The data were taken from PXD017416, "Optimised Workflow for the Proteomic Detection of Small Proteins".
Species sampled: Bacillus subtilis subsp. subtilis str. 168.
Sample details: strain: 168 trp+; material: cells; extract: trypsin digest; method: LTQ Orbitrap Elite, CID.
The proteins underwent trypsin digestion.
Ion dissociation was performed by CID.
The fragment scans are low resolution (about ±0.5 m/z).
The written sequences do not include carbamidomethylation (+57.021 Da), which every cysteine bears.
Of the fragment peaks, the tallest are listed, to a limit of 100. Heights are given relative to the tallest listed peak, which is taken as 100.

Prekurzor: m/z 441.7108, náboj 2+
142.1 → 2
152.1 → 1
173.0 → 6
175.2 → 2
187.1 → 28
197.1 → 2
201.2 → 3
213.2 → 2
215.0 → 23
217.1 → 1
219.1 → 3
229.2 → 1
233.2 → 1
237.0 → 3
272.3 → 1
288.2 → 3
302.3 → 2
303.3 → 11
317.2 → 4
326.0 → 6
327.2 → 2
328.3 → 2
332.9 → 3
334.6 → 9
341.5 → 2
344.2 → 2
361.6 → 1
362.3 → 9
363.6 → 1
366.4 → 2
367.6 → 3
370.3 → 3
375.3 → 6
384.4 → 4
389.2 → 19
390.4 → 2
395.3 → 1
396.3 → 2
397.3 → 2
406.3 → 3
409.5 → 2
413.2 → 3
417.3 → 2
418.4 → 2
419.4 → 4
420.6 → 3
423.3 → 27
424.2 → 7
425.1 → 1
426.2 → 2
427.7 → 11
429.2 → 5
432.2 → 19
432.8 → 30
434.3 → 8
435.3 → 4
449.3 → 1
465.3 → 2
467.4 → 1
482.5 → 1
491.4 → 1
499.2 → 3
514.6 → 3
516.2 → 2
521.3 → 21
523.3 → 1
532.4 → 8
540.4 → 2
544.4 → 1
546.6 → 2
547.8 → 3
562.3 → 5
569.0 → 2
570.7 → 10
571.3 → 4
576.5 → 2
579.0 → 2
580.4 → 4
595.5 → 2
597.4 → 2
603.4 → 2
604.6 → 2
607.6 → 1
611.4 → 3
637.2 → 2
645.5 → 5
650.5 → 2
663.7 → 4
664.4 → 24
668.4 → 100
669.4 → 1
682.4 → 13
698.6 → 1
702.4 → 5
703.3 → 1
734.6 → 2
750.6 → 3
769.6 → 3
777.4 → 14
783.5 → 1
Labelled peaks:
m/z 303.3: y3 +GAR
m/z 434.3: y4 +M
m/z 521.3: y5 +S
m/z 668.4: y6 +F
m/z 334.6: y6²⁺
m/z 215.0: b2 +DV
m/z 362.3: b3 +F
m/z 580.4: b5 +SM
m/z 417.3: y4-NH3
m/z 344.2: b3-H2O
m/z 562.3: b5-H2O
m/z 187.1: a2
m/z 432.8: prec-H2O²⁺
m/z 669.4: y6 isotope
Top candidate: DVFSMGAR (prob. 99%)
Elemental formula: C37H59N11O12S; Calculated mass: 881.4065 Da; Mass error: +0.6 ppm; Intensity explained: 43%; Cleavages seen: 4 of 7; Order not fixed by the main ion series: D1-V2, G6-R8